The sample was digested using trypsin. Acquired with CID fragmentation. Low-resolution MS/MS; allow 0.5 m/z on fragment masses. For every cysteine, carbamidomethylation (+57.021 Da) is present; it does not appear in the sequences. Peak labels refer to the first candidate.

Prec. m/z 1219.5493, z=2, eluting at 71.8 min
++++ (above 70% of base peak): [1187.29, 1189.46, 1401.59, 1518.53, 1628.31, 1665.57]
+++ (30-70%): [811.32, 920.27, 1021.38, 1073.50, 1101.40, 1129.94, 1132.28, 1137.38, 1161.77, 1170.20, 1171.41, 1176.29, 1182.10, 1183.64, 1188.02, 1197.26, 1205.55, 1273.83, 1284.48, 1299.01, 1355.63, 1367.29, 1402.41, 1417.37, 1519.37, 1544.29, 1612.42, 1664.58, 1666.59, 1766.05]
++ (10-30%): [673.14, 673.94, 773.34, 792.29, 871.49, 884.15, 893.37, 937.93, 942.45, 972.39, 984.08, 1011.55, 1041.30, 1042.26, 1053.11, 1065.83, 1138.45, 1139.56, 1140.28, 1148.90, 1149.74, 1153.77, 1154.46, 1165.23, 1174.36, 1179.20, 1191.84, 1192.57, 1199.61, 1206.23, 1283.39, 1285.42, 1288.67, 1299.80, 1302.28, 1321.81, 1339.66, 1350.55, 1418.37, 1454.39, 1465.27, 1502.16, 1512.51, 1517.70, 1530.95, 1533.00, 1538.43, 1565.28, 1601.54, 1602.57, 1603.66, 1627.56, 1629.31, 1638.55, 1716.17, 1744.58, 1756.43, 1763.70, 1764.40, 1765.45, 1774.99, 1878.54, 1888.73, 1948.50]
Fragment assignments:
792.29 y6
893.37 y7 +T
1021.38 y8 +Q
1517.70 y12
1664.58 y13 +F
1763.70 y14 +V
1183.64 y21²⁺
773.34 b9
920.27 b10 +F
1154.46 b12 +SM(ox)
1627.56 b16-H2O
1283.39 y10 or b13-H2O
Assignment: AGAEGSSNVFSM(ox)FDQTQIQEFK isolated at M+1, probability 65%; or AGAEGSSNVFSM(ox)FDQ(deam)TQIQEFK, probability 10%
Neutral mass: 2437.084 Da (M+1 peak)